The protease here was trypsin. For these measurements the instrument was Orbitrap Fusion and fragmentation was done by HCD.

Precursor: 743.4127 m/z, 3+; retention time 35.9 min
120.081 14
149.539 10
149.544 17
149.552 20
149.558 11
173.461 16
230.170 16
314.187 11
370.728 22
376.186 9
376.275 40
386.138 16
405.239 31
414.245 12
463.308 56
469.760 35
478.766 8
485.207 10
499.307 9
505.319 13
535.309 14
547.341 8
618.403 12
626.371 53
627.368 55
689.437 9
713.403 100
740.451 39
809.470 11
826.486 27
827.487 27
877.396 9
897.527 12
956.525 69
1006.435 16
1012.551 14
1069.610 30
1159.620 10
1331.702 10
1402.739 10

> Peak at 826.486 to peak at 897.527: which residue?
gap=71.041; residue=alanine (A); residue mass=71.037

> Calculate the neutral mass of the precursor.
With 1.00728 as the proton mass, (m/z − 1.00728) × 3 = 2227.216 Da.

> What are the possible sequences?
(tmt)-TPAQISELFDAISYSK(tmt) (almost certain)

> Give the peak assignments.
| m/z | ion |
|---|---|
| 120.08 | imm F |
| 230.17 | cleaved tag |
| 376.19 | int(LFD) |
| 376.28 | y1 |
| 463.31 | y2 |
| 499.31 | b3 |
| 626.37 | y3 |
| 627.37 | b4 |
| 713.40 | y4 |
| 740.45 | b5 |
| 809.47 | b6-H2O |
| 826.49 | y5 |
| 827.49 | b6 |
| 897.53 | y6 |
| 956.53 | b7 |
| 1012.55 | y7 |
| 1069.61 | b8 |
| 1159.62 | y8 |
| 1331.70 | b10 |
| 1402.74 | b11 |

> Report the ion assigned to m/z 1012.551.
m/z 1012.551: y7, the last 7 residues (DAISYSK), charge 1+.

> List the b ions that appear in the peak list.
b3, b4, b5, b6, b7, b8, b10 and b11.